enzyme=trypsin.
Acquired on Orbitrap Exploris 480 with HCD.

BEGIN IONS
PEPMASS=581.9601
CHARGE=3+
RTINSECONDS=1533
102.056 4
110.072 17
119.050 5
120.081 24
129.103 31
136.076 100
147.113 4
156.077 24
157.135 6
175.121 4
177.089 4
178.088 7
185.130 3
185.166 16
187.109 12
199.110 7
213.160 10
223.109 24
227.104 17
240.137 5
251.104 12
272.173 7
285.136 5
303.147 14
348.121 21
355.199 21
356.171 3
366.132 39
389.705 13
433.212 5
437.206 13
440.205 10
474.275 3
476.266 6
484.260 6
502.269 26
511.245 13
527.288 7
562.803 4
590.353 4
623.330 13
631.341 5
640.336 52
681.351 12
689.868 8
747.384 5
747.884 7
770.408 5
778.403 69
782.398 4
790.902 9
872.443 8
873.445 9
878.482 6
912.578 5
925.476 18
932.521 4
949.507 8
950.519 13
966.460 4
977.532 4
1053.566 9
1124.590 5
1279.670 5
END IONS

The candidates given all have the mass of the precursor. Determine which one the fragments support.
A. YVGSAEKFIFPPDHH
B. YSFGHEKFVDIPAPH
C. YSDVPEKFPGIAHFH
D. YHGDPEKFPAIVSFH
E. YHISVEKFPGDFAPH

YSDVPEKFPGIAHFH, option C. b and y ion matches: 2 for A, 4 for B, 18 for C, 4 for D and 2 for E.

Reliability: high
Peaks accounted for: y1 (156.077), y2 (303.147), y3 (440.205), y4 (511.245), y6 (681.351), y7 (778.403), y7++ (389.705), y8 (925.476), y9 (1053.566), y9++ (527.288), y11 (1279.670), y11++ (640.336), y12++ (689.868), y13++ (747.384), y14++ (790.902), b2 (251.104), b3 (366.132), b8 (966.460), y2-H2O (285.136), b3-H2O (348.121), a2 (223.109), int(IA-CO) (157.135), int(IA) (185.130), int(PE-CO) (199.110), int(PE) (227.104), int(PEK) (355.199), int(AHF) (356.171), int(PGIAH) (476.266), int(PEKF) (502.269), int(PGIAHF) (623.330), E immonium (102.056), H immonium (110.072), F immonium (120.081), Y immonium (136.076), y13++ 13C (747.884)